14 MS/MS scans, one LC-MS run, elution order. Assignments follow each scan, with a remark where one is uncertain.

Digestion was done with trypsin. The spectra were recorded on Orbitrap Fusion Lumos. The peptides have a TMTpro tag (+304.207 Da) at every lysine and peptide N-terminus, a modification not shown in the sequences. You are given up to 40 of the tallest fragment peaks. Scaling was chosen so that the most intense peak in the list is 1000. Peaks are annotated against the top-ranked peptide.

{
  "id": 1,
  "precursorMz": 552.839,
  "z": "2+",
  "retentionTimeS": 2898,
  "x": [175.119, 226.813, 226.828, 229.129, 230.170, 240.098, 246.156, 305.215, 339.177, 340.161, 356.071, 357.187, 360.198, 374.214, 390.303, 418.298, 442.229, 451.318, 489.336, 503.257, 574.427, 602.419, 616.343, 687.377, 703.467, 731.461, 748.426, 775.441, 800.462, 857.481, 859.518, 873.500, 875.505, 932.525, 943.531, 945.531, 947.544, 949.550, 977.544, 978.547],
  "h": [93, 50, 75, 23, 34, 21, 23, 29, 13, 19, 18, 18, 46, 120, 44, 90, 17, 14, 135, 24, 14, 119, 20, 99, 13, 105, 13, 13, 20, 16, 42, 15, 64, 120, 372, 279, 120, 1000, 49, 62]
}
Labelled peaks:
175.12 → y1
246.16 → y2
374.21 → y3
503.26 → y4
616.34 → y5
687.38 → y6
418.30 → b1
489.34 → b2
602.42 → b3
731.46 → b4
859.52 → b5
229.13 → y2-NH3
357.19 → y3-NH3
390.30 → a1
574.43 → a3
703.47 → a4
442.23 → internal AIEQ
305.22 → whole tag
Candidates:
  IAIEQAR (95%)
Formula: C42[13C]7H86N12[15N]2O14
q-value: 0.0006
Neutral mass: 1103.663 Da

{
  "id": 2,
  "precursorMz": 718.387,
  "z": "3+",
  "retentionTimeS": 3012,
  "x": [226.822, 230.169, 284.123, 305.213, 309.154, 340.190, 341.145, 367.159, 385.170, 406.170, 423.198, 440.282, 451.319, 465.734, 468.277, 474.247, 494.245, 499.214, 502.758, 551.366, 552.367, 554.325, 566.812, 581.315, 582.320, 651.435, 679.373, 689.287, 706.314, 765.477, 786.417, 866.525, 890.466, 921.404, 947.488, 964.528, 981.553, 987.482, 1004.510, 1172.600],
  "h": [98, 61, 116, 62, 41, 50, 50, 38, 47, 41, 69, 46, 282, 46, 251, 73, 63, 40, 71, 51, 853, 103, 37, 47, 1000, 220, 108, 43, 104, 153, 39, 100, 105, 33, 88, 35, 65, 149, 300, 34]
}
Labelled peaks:
451.32 → y1
552.37 → y2
651.44 → y3
765.48 → y4
866.53 → y5
981.55 → y6
786.42 → y13²⁺
468.28 → b1
582.32 → b2
679.37 → b3
890.47 → b5
947.49 → b6
1004.51 → b7
1172.60 → b9
964.53 → y6-NH3
566.81 → y8-NH3²⁺
987.48 → b7-NH3
440.28 → a1
554.33 → a2
284.12 → internal PAD
309.15 → internal NPP
341.15 → internal GPAD
385.17 → internal PADT
423.20 → internal NPPN
499.21 → internal PADTN
305.21 → whole tag
Candidates:
  YNPPNGGPADTNVTK (99%)
Formula: C82[13C]14H151N21[15N]4O30
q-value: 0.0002
Neutral mass: 2152.139 Da

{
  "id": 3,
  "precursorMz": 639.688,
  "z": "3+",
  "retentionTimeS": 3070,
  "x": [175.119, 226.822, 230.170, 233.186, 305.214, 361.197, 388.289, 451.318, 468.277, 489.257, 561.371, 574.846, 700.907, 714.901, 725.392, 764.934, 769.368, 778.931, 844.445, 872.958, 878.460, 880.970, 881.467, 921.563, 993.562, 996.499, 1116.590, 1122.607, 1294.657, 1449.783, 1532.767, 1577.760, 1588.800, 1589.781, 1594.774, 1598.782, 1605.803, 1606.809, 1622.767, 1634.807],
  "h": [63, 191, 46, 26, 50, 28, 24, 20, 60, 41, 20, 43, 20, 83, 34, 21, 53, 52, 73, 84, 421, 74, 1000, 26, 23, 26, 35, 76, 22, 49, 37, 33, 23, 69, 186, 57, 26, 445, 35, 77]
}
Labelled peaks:
175.12 → y1
361.20 → y2
489.26 → y3
921.56 → y4
574.85 → y6²⁺
1449.78 → y9
725.39 → y9²⁺
468.28 → b1
769.37 → b4
996.50 → b6
714.90 → b7²⁺
778.93 → b8²⁺
305.21 → whole tag
Candidates:
  YGDEQVKQWR (90%)
Formula: C74[13C]14H135N19[15N]4O24
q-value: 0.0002
Neutral mass: 1916.042 Da

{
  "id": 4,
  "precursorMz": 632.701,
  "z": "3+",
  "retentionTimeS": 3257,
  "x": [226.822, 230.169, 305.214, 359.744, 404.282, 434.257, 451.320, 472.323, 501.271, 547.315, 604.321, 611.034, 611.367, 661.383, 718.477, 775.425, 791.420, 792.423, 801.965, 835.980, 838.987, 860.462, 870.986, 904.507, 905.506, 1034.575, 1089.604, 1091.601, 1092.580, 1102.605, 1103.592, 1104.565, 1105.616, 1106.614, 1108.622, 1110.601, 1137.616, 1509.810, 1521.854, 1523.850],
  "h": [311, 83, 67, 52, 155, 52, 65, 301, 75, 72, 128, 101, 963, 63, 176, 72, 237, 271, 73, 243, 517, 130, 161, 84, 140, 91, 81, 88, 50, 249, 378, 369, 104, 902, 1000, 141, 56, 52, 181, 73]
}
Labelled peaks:
451.32 → y1
718.48 → y4
359.74 → y4²⁺
434.26 → b1
611.37 → precursor-CH4SO³⁺
305.21 → whole tag
Candidates:
  EAAM(ox)RGEIPGLK (90%)
Formula: C70[13C]14H144N18[15N]4O24S
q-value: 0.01
Neutral mass: 1895.081 Da

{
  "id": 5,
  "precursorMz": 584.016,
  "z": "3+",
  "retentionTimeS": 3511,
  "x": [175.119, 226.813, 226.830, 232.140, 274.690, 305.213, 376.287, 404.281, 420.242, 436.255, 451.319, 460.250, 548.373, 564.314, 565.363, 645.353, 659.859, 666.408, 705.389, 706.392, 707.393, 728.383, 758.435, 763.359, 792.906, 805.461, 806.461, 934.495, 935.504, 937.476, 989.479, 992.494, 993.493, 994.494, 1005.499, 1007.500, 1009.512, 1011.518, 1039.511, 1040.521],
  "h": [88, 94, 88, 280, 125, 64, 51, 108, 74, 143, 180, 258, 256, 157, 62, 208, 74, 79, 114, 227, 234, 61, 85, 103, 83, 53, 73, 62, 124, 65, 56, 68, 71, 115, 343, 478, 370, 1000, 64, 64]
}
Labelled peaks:
451.32 → y1
565.36 → y2
666.41 → y3
420.24 → b1
645.35 → b3
758.44 → b4
305.21 → whole tag
Candidates:
  DPQLQVVTNK (90%)
Formula: C65[13C]14H134N16[15N]4O23
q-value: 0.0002
Neutral mass: 1749.026 Da

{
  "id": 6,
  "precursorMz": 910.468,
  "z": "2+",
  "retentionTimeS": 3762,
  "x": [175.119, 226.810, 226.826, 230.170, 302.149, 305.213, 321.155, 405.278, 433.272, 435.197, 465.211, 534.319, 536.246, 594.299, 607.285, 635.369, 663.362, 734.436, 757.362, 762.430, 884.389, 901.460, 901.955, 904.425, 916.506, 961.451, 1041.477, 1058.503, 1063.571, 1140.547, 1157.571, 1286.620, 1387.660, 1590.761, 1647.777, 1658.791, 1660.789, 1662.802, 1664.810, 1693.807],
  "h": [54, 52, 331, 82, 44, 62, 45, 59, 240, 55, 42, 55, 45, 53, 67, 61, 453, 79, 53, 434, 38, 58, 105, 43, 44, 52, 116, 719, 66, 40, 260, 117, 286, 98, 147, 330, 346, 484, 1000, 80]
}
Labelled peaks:
175.12 → y1
594.30 → y5
757.36 → y6
904.43 → y7
961.45 → y8
1058.50 → y9
1157.57 → y10
1286.62 → y11
1387.66 → y12
433.27 → b1
534.32 → b2
663.36 → b3
762.43 → b4
916.51 → b6
1063.57 → b7
321.16 → y2-NH3
435.20 → y3-NH3
1041.48 → y9-NH3
1140.55 → y10-NH3
405.28 → a1
635.37 → a3
734.44 → a4
901.46 → precursor-H2O²⁺
901.96 → precursor-NH3²⁺
302.15 → internal PGF
465.21 → internal PGFY
536.25 → internal PGFYA
607.29 → internal PGFYAA
305.21 → whole tag
Candidates:
  QTEVPGFYAANYR (99%)
Formula: C77[13C]7H123N19[15N]2O24
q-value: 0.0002
Neutral mass: 1818.921 Da

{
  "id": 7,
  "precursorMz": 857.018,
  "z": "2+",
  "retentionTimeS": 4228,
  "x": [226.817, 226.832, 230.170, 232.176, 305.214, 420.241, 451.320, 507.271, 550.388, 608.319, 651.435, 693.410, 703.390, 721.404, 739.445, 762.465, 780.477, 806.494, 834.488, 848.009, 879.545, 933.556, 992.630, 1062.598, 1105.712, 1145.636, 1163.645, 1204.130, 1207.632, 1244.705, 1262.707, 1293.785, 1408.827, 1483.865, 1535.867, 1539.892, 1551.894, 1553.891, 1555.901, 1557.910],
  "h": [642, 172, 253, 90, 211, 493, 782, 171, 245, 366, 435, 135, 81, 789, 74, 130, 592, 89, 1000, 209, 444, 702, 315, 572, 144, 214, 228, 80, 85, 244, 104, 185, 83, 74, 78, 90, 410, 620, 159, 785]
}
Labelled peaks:
451.32 → y1
550.39 → y2
651.44 → y3
780.48 → y4
879.55 → y5
992.63 → y6
1105.71 → y7
1293.79 → y9
420.24 → b1
507.27 → b2
608.32 → b3
721.40 → b4
834.49 → b5
933.56 → b6
1062.60 → b7
1163.65 → b8
1262.71 → b9
762.47 → y4-H2O
703.39 → b4-H2O
1145.64 → b8-H2O
1244.71 → b9-H2O
693.41 → a4
806.49 → a5
848.01 → precursor-H2O²⁺
305.21 → whole tag
Candidates:
  DSTLLVETVK (99%)
Formula: C64[13C]14H135N13[15N]4O24
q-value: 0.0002
Neutral mass: 1712.021 Da

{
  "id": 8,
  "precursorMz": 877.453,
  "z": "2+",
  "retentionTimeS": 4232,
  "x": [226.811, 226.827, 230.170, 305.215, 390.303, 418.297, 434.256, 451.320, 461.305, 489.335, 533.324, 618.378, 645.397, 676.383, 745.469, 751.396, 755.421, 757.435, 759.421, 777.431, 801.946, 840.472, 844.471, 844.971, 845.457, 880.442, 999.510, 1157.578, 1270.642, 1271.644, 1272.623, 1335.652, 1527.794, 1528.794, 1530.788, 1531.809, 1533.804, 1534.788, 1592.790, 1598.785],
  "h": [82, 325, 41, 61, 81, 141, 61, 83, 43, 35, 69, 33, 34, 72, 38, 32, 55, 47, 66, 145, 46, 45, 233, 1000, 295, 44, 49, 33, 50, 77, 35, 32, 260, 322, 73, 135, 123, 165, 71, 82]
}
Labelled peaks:
451.32 → y1
418.30 → b1
533.32 → b2
751.40 → b4
880.44 → b5
1157.58 → y7-CH4SO
390.30 → a1
845.46 → precursor-CH4SO²⁺
305.22 → whole tag
Candidates:
  IDMSEFM(ox)EK (60%)
  IDMSEYMEK (30%)
Another sequence also explains some of the peaks.
Neutral mass: 1752.891 Da

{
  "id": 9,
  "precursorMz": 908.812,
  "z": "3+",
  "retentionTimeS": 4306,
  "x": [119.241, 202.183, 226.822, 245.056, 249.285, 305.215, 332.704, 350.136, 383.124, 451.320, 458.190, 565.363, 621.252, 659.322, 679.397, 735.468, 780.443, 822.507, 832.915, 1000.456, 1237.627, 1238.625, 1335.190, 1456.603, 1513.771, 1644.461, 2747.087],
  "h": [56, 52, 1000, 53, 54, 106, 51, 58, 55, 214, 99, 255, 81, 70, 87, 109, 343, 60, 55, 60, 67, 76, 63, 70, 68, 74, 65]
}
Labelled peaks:
451.32 → y1
565.36 → y2
735.47 → y4
822.51 → y5
679.40 → b4
780.44 → b5
1237.63 → b10
1513.77 → b12
350.14 → internal GEY
458.19 → internal PSSGE
621.25 → internal PSSGEY
305.22 → whole tag
1238.63 → b10 iso1
Candidates:
  VSSTTPSSGEYLLEM(ox)SGINK (90%)
Formula: C105[13C]14H196N24[15N]4O41S
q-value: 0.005
Neutral mass: 2723.414 Da

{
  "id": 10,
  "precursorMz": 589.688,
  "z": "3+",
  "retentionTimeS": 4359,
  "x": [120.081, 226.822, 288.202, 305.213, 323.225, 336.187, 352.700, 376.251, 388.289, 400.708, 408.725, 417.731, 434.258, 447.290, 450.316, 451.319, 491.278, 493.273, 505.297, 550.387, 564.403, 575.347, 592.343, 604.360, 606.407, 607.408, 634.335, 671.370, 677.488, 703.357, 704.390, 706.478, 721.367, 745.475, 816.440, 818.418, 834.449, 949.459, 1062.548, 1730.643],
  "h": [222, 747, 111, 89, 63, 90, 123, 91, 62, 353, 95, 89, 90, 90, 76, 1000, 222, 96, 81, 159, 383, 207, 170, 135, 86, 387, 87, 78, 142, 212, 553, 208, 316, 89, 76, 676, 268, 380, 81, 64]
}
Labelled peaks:
451.32 → y1
564.40 → y2
677.49 → y3
434.26 → b1
505.30 → b2
634.34 → b3
721.37 → b4
834.45 → b5
703.36 → b4-H2O
816.44 → b5-H2O
305.21 → whole tag
Candidates:
  EAESIAGQLIK (80%)
  EAESIAGQLLK (15%)
Mass alone cannot separate the I and L versions.
Neutral mass: 1766.042 Da
Probably co-isolated: DAPTEMLVGVK [z=3] - b2 491.28, y2 550.39, y3 607.41, y4 706.48, b5 818.42, b6 949.46, b7 1062.55

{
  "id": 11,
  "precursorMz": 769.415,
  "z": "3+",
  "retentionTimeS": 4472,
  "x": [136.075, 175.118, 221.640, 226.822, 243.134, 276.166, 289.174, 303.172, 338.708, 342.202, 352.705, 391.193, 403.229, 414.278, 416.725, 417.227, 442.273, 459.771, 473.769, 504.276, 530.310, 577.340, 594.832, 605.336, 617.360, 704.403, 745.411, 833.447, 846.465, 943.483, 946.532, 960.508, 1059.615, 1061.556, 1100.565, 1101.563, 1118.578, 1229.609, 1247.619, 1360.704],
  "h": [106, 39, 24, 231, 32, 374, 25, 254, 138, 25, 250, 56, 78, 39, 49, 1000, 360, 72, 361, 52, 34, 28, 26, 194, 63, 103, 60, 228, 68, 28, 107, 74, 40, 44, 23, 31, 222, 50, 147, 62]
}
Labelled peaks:
175.12 → y1
276.17 → y2
391.19 → y3
504.28 → y4
617.36 → y5
846.47 → y7
960.51 → y8
1061.56 → y9
1118.58 → y10
1247.62 → y11
1360.70 → y12
442.27 → b1
221.64 → b1²⁺
605.34 → b2
303.17 → b2²⁺
704.40 → b3
352.71 → b3²⁺
833.45 → b4
417.23 → b4²⁺
946.53 → b5
473.77 → b5²⁺
1059.62 → b6
530.31 → b6²⁺
594.83 → b7²⁺
943.48 → y8-NH3
1100.57 → y10-H2O
1229.61 → y11-H2O
414.28 → a1
577.34 → a2
243.13 → internal EL
342.20 → internal VEL
136.08 → immonium Y
1101.56 → y10-H2O iso1
Candidates:
  HYVELLEGTNTQLLDTR (99%)
Formula: C95[13C]7H165N25[15N]2O33
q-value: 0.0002
Neutral mass: 2305.223 Da

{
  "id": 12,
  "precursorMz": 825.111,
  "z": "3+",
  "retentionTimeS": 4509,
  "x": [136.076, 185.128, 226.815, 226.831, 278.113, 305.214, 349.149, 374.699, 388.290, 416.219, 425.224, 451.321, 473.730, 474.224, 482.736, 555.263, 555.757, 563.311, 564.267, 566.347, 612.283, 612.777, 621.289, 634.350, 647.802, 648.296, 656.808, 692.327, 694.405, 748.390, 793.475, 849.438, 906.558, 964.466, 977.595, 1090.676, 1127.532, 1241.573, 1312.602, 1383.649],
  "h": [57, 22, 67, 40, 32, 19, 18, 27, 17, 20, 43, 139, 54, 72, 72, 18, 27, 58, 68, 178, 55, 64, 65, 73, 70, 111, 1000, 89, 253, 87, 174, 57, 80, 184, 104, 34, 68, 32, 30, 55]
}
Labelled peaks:
451.32 → y1
566.35 → y2
694.41 → y3
793.48 → y4
906.56 → y5
977.60 → y6
1090.68 → y7
563.31 → b3
634.35 → b4
748.39 → b5
849.44 → b6
964.47 → b7
1127.53 → b8
1241.57 → b9
1312.60 → b10
1383.65 → b11
185.13 → internal AI
278.11 → internal YN
349.15 → internal YNA
136.08 → immonium Y
305.21 → whole tag
Candidates:
  SGNANTDYNAAIALVQDK (99%)
Formula: C94[13C]14H175N25[15N]4O36
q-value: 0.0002
Neutral mass: 2472.311 Da

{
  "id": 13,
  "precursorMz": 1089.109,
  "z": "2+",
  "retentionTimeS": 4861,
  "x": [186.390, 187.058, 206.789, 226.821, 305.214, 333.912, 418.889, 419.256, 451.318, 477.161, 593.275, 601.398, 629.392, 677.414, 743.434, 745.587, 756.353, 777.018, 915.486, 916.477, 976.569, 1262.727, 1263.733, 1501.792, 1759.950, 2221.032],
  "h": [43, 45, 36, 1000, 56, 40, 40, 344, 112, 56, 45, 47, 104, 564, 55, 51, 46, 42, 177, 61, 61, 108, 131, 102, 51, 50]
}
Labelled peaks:
451.32 → y1
677.41 → y3
1262.73 → y8
419.26 → b1
629.39 → b3
743.43 → b4
915.49 → b6
601.40 → a3
305.21 → whole tag
1263.73 → y8 iso1
Candidates:
  NPINGDPIFLDPEK (90%)
Formula: C87[13C]14H159N19[15N]4O29
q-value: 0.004
Neutral mass: 2176.203 Da

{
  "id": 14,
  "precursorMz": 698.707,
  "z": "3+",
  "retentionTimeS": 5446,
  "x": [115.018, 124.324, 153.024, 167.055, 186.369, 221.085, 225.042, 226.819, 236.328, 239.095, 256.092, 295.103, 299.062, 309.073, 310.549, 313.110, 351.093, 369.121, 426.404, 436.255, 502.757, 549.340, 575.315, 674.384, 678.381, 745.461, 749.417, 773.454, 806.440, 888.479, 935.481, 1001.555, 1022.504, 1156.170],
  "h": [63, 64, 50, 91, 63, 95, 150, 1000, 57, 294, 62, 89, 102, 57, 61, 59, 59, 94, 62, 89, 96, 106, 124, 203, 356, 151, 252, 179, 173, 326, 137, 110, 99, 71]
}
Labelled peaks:
575.32 → y5
674.38 → y6
773.45 → y7
888.48 → y8
1001.56 → y9
436.26 → b1
549.34 → b2
678.38 → b3
749.42 → b4
806.44 → b5
935.48 → b6
1022.50 → b7
Candidates:
  MLEAGESALDVVTEAVR (99%)
Formula: C83[13C]7H153N21[15N]2O31S
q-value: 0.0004
Neutral mass: 2093.099 Da